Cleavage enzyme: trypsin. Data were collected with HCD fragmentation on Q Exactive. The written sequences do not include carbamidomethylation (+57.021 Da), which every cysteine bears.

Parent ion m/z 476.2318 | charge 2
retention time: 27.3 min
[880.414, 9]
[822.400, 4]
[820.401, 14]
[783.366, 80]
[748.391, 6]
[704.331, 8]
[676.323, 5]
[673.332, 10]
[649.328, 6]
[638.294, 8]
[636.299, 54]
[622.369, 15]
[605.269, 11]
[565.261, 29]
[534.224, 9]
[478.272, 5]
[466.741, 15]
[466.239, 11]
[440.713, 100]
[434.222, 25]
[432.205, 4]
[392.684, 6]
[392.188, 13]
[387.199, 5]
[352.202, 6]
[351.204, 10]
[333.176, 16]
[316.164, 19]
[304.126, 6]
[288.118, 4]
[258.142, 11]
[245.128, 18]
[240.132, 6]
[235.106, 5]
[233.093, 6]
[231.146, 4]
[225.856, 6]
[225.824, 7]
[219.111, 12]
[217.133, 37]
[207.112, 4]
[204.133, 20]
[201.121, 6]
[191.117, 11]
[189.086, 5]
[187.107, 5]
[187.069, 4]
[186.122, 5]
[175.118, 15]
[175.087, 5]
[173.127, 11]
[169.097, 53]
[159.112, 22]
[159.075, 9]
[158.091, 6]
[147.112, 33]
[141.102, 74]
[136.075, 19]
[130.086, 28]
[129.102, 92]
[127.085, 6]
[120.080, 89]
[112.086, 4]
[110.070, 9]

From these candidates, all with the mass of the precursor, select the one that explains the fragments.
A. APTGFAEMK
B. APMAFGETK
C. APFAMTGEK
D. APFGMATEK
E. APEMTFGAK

Final answer: C, APFAMTGEK. Matched b and y ions per candidate: 6 for A, 7 for B, 12 for C, 9 for D and 6 for E.

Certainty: near certain
Fragment ions: imm(F) = 120.08; y1-H2O = 129.10; y1-NH3 = 130.09; a2 = 141.10; y1 = 147.11; int(TG) = 159.08; b2 = 169.10; int(GE) = 187.07; int(FA-CO) = 191.12; int(PF-CO) = 217.13; int(FA) = 219.11; int(MT) = 233.09; int(PF) = 245.13; y2-H2O = 258.14; int(TGE) = 288.12; b3 = 316.16; y3 = 333.18; b4 = 387.20; y7++ = 392.19; y8-NH3++ = 432.21; y4 = 434.22; y8++ = 440.71; y5 = 565.26; int(PFAMTG) = 605.27; y6 = 636.30; y7 = 783.37; y8 = 880.41